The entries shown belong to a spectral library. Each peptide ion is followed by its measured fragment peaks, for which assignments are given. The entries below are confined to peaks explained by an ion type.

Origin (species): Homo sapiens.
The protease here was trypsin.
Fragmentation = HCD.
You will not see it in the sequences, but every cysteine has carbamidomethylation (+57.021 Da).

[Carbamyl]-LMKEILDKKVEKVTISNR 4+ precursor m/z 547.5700
102.055 101 E immonium
112.087 33 R-NH3 immonium
129.102 999 a1
158.092 54 y1-NH3
175.119 209 y1
288.137 57 b2
359.166 29 y3-NH3
376.193 137 y3
489.278 115 y4
545.271 41 b4
590.325 260 y5
689.392 100 y6
817.489 43 y7
946.534 60 y8
1045.607 43 y9
Est. probability: 0.99

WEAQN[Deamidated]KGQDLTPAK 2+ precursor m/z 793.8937
101.071 30 Q immonium
129.102 67 y1-H2O
130.087 31 y1-NH3
147.113 172 y1
159.091 230 W immonium
169.098 51 int. PA
200.103 63 int. AQ
218.150 107 y2
244.130 70 int. N[Deamidated]K
288.134 209 a2
297.192 61 y3-H2O
315.203 999 y3
316.129 424 b2
387.167 201 b3
416.250 143 y4
479.272 33 y9++
487.232 33 a4
498.201 33 b4-NH3
515.225 72 b4
529.335 107 y5
536.784 74 y10++
592.306 69 y11-NH3++
600.816 45 y11++
636.334 330 y12++
644.358 52 y6
691.848 48 y13-H2O++
692.350 66 y13-H2O++ isotope
700.857 147 y13++
772.411 43 y7
784.890 55 parent-H2O++
785.383 311 parent-NH3++
829.441 296 y8
1054.550 48 y10-H2O
1058.447 80 b9
1072.562 362 y10
1171.545 32 b10
1183.586 61 y11-NH3
1200.613 81 y11
1254.580 86 b11-H2O
1255.563 81 b11-NH3
1271.659 244 y12
1272.597 228 b11
1400.714 43 y13
Est. probability: 0.99